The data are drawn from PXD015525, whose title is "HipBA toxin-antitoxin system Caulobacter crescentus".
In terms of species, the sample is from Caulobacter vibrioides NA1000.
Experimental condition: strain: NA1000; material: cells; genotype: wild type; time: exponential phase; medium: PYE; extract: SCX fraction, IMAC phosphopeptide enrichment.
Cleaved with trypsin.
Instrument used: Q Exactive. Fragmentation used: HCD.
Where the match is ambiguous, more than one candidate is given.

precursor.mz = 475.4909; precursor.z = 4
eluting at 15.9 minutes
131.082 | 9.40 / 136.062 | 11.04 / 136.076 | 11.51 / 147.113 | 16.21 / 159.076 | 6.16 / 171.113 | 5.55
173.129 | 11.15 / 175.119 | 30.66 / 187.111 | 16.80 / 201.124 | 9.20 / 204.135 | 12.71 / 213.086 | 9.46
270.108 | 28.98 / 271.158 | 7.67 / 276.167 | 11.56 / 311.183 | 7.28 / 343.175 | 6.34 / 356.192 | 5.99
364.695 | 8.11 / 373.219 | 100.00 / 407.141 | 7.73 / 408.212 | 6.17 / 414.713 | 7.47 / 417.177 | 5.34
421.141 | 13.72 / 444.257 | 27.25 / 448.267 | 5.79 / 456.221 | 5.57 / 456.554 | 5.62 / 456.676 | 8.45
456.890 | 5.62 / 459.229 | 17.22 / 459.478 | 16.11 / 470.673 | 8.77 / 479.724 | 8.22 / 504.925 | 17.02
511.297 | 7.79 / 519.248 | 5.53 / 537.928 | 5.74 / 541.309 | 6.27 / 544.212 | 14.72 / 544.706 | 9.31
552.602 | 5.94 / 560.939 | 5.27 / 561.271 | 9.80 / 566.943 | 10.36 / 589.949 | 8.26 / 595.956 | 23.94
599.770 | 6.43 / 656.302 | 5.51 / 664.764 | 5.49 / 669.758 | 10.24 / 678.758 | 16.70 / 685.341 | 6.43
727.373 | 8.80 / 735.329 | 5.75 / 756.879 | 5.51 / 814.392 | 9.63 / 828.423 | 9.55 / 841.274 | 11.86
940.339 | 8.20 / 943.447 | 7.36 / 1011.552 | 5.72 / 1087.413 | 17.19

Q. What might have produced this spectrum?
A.
* LSADLRYHDTSEHGLGK [very strong]

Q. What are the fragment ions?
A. imm(Y) = 136.076, y(1) = 147.113, a(2) = 173.129, y(2)-NH3 = 187.111, b(2) = 201.124, y(2) = 204.135, y(8) 2+ = 414.713, y(13) 3+ = 504.925, y(5) = 511.297, y(15) 3+ = 566.943, y(16) 3+ = 595.956, y(7) = 727.373, y(13) 2+ = 756.879, y(14) 2+ = 814.392, y(8) = 828.423, y(9) = 943.447

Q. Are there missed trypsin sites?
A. Yes: after R6 (1 in all).

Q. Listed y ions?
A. y1, y2, y5, y7, y8, y9, y13, y14, y15 and y16.